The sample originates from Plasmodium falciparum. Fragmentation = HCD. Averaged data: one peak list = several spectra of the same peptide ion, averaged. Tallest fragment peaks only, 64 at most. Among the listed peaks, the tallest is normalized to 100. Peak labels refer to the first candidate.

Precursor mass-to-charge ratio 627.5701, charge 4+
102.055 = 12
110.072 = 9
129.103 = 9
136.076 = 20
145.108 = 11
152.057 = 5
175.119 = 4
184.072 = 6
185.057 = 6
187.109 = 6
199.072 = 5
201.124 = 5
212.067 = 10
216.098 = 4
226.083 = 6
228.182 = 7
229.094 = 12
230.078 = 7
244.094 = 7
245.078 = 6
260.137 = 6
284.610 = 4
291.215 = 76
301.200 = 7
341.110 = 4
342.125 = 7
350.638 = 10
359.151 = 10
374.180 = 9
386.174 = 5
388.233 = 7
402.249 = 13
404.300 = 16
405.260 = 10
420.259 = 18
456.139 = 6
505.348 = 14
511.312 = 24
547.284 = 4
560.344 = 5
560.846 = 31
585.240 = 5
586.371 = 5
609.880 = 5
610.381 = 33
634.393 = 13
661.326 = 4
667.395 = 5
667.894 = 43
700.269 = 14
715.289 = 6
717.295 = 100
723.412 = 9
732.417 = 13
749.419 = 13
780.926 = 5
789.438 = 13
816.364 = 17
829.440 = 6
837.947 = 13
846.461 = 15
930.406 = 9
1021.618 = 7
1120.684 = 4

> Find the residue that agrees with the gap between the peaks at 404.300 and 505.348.
Subtraction gives 101.048, which matches the residue mass of threonine (T) (101.048).

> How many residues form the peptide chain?
The peptide is 18 residues long.

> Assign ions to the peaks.
291.215 y1, 404.300 y2, 505.348 y3, 634.393 y4, 749.419 y5, 1021.618 y6, 511.312 y6^2, 1120.684 y7, 560.846 y7^2, 610.381 y8^2, 667.894 y9^2, 732.417 y10^2, 789.438 y11^2, 846.461 y12^2, 260.137 b1, 374.180 b2, 717.295 b5, 816.364 b6, 930.406 b7, 723.412 y10-18^2, 780.926 y11-17^2, 837.947 y12-17^2, 585.240 b4-17, 700.269 b5-17, 216.098 int(NE-28), 226.083 int(NE-18), 229.094 int(NN), 230.078 int(ND), 244.094 int(NE), 245.078 int(ED), 388.233 int(K[iTRAQ4plex]D), 586.371 int(DVVK[iTRAQ4plex]), 102.055 imm(E), 145.108 whole tag

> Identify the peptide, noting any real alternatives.
1) [iTRAQ4plex]-DNNNDVNNEDVVK[iTRAQ4plex]DETIK[iTRAQ4plex] | high

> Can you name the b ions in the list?
b1, b2, b5, b6 and b7.

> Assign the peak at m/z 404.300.
m/z 404.300 represents y2, namely the last 2 residues (IK), charge 1+.

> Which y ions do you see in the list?
y1, y2, y3, y4, y5, y6, y7, y8, y9, y10, y11 and y12.